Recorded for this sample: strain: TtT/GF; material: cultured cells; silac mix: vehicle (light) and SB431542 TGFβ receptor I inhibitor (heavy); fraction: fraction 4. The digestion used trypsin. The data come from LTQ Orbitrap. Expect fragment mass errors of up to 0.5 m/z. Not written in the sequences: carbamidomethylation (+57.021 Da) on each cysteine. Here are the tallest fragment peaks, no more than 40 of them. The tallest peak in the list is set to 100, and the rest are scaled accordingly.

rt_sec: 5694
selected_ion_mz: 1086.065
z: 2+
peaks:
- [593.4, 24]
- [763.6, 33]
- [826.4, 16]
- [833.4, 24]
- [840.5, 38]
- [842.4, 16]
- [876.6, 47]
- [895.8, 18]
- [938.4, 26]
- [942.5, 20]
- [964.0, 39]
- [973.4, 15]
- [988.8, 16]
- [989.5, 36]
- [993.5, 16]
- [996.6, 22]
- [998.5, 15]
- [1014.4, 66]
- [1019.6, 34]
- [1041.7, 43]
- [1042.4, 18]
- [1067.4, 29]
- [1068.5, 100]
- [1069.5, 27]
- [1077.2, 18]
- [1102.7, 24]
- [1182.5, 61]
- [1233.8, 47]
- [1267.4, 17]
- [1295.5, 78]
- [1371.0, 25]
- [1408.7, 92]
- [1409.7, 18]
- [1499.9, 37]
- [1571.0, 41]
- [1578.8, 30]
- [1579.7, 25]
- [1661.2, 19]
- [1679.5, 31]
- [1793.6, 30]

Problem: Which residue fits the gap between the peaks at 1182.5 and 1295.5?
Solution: Gap of 113.0 observed, consistent with residue mass 113.1 for leucine or isoleucine (L/I).

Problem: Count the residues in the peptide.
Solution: 20 residues in total.

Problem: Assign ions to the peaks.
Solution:
1408.7 b12
1295.5 b11
1182.5 b10
876.6 y9
1233.8 y12
1571.0 y15
964.0 y18^2+
840.5 b15^2+
1499.9 y14
989.5 y10
763.6 y8
1578.8 b14
938.4 b8
1371.0 y13
1579.7 b14 M+1
1102.7 y11
593.4 y6
1409.7 b12 M+1
1077.2 precursor-H2O^2+
842.4 y16^2+

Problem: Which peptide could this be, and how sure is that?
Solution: {"DEGWLAEHMLILGITNPAGK[Label:13C(6)]": 0.99}

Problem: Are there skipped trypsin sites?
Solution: No missed sites.

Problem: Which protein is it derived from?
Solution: Phosphoenolpyruvate carboxykinase [GTP], mitochondrial (Pck2, Q8BH04), residues 275 to 294.